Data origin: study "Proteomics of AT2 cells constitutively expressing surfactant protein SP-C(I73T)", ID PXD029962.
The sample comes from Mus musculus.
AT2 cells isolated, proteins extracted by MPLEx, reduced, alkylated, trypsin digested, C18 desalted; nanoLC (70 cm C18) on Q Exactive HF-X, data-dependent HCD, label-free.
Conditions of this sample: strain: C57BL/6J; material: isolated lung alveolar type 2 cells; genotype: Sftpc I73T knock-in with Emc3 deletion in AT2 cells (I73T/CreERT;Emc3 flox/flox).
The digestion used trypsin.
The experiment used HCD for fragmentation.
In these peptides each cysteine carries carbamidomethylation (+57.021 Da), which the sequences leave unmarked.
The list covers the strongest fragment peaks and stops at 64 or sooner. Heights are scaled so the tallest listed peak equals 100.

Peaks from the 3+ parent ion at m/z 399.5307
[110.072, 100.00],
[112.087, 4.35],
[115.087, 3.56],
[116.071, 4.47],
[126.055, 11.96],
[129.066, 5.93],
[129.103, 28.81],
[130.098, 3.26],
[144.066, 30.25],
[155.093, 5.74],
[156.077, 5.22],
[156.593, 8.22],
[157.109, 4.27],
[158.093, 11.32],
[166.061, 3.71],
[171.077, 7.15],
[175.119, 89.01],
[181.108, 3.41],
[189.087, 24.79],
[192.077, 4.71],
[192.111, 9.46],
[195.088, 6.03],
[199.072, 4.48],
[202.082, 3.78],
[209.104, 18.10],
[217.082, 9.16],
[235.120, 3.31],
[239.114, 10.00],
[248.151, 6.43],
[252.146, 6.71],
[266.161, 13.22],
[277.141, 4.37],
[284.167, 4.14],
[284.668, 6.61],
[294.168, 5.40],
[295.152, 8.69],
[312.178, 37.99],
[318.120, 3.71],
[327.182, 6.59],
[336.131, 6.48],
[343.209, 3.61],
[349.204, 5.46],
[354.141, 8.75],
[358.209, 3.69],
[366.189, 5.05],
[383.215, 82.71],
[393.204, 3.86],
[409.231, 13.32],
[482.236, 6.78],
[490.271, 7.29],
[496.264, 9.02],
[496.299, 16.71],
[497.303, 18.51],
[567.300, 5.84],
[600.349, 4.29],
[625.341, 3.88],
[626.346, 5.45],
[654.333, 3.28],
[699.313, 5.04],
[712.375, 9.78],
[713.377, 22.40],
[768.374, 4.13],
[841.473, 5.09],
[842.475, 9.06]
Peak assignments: imm(H) 110.072 | imm(R-NH3) 112.087 | y2^2 156.593 | y1-H2O 157.109 | y1-NH3 158.093 | y1 175.119 | y2-H2O 294.168 | y2-NH3 295.152 | y2 312.178 | y3 409.231 | y4 496.264 | y5 567.300 | y6 654.333 | y7 768.374
Proposed peptide: LNSNNSASPHR (confident)
Modified residues: none | Monoisotopic mass: 1195.5694 Da | Mass error: +0.7 ppm | Intensity explained: 38% | Backbone bonds with an ion: 7 of 10 | Taxon: Mus musculus | Precursor neutral mass: 1195.570 Da | Order not shown by the fragments: L1-N4
Probably co-isolated: DTHKSEIAHR [z=3] - b2 217.082 | b3 354.141 | y3 383.215 | b4 482.236 | y4 496.299 | y5 625.341 | y6 712.375